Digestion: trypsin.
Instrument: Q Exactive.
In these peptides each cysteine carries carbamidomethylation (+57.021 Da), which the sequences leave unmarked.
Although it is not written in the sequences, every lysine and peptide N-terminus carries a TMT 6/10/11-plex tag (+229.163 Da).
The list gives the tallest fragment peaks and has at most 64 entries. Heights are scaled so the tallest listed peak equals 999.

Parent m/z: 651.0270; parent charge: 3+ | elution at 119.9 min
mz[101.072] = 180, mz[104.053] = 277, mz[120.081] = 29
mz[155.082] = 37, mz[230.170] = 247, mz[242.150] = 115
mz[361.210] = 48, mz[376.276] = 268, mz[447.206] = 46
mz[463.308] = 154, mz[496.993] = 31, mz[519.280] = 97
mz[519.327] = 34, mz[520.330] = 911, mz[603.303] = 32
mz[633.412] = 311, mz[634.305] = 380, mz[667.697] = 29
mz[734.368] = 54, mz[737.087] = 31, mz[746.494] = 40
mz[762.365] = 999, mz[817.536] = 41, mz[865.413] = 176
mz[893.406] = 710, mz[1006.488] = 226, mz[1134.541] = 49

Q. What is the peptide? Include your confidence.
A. MSADQMLQALLGSK
Reliability: almost certain
Other possibilities: none close

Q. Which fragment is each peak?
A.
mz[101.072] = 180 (imm. Q), mz[104.053] = 277 (imm. M), mz[120.081] = 29 (unknown)
mz[155.082] = 37 (unknown), mz[230.170] = 247 (intact tag), mz[242.150] = 115 (LQ internal)
mz[361.210] = 48 (b_1), mz[376.276] = 268 (y_1), mz[447.206] = 46 (unknown)
mz[463.308] = 154 (y_2), mz[496.993] = 31 (unknown), mz[519.280] = 97 (b_3)
mz[519.327] = 34 (unknown), mz[520.330] = 911 (y_3), mz[603.303] = 32 (unknown)
mz[633.412] = 311 (y_4), mz[634.305] = 380 (b_4), mz[667.697] = 29 (unknown)
mz[734.368] = 54 (a_5), mz[737.087] = 31 (unknown), mz[746.494] = 40 (y_5)
mz[762.365] = 999 (b_5), mz[817.536] = 41 (y_6), mz[865.413] = 176 (a_6)
mz[893.406] = 710 (b_6), mz[1006.488] = 226 (b_7), mz[1134.541] = 49 (b_8)

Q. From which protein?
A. Troponin I type 2a (Skeletal, fast), tandem duplicate 1 isoform X1 (tnni2a.1, A0AC58IV62), residues 113 to 126.